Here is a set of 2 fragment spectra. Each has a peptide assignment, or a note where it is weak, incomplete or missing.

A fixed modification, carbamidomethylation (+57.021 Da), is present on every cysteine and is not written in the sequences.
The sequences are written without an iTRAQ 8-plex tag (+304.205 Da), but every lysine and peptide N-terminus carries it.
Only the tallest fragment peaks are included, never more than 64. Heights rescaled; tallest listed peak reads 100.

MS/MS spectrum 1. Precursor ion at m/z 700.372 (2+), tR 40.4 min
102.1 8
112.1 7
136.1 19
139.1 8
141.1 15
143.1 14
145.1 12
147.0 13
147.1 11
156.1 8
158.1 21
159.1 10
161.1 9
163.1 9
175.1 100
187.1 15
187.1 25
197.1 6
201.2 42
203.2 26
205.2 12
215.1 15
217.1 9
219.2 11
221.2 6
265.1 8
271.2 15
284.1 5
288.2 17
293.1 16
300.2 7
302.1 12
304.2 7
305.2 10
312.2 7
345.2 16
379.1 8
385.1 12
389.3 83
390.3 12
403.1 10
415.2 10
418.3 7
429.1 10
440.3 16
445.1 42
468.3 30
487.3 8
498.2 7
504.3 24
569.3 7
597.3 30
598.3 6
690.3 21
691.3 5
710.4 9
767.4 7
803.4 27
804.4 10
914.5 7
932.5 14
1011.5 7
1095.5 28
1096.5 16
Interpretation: YSVLEEAER
P(correct): 0.98
Molecular formula: C54[13C]7H98N15[15N]O21; Intensity explained: 25%; Bonds covered: 5 of 8
Fragment annotation: 175.1 y1 | 304.2 y2 | 504.3 y4 | 932.5 y8 | 468.3 b1 | 767.4 b4 | 158.1 y1-NH3 | 487.3 y4-NH3 | 914.5 y8-H2O | 440.3 a1 | 136.1 imm Y

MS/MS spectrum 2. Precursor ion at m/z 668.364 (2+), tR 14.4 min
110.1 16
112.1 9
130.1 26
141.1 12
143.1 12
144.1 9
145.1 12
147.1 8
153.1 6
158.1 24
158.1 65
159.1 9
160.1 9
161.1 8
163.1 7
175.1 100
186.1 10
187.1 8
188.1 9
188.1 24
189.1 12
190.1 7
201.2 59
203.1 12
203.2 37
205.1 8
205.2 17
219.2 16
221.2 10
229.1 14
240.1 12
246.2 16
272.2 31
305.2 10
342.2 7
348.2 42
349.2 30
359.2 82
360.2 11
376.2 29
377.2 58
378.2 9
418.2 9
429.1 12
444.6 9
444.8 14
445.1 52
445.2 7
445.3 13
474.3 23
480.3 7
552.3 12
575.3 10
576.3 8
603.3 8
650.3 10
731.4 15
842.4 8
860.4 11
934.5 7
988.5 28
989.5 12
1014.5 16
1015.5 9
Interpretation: unknown

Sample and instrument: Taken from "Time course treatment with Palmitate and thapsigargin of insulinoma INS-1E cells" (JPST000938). The analysed material came from Rattus rattus. Proteins digested, iTRAQ 8-plex labelled, pooled, fractionated by liquid chromatography (fractions each run separately), analysed by LC-MS/MS on LTQ Orbitrap Velos. Sample conditions: material: INS-1E insulinoma cells; strain: INS-1E. Cleavage enzyme: trypsin. The measurements used LTQ Orbitrap Velos as the mass spectrometer and HCD for fragmentation. MS2 resolution: low (0.5 m/z tolerance).